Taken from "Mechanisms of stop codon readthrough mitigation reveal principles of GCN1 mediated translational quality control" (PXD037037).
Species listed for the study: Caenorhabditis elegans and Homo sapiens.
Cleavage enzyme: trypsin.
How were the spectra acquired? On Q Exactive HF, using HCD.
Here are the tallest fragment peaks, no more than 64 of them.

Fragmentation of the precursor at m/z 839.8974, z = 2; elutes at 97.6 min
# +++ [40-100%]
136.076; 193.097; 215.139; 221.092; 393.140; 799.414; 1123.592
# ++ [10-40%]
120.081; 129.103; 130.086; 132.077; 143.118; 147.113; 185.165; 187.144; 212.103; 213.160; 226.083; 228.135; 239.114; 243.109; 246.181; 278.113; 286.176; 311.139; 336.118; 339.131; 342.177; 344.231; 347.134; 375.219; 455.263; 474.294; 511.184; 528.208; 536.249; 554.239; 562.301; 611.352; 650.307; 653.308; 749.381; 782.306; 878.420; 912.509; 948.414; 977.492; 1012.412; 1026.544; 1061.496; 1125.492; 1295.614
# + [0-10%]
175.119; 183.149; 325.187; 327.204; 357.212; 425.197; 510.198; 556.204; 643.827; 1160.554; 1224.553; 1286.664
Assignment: GYGDYPNIGMHVEVK (confidence 0.99)
Mods: none; Chemical formula: C75H111N19O23S; Theoretical neutral mass: 1677.7821 Da; Precursor error: -1.1 ppm; Intensity explained: 54%; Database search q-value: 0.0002
Ions assigned:
m/z 147.11: y1
m/z 246.18: y2
m/z 474.29: y4
m/z 611.35: y5
m/z 799.41: y7
m/z 1026.54: y9
m/z 1123.59: y10
m/z 562.30: y10++
m/z 1286.66: y11
m/z 643.83: y11++
m/z 221.09: b2
m/z 278.11: b3
m/z 393.14: b4
m/z 556.20: b5
m/z 129.10: y1-H2O
m/z 130.09: y1-NH3
m/z 357.21: y3-H2O
m/z 193.10: a2
m/z 528.21: a5
m/z 212.10: int. PN
m/z 228.14: int. NI
m/z 325.19: int. PNI
m/z 336.12: int. YGD
m/z 425.20: int. GMHV
m/z 650.31: int. PNIGMH
m/z 136.08: immonium Y
Probably co-isolated: VINQVLTEMDGM[Oxidation]NAK, 2+, precursor 839.92. Ions: b2 213.16, b3 327.20, b4 455.26, y5 536.25, y9 1012.41, y10 1125.49, y11 1224.55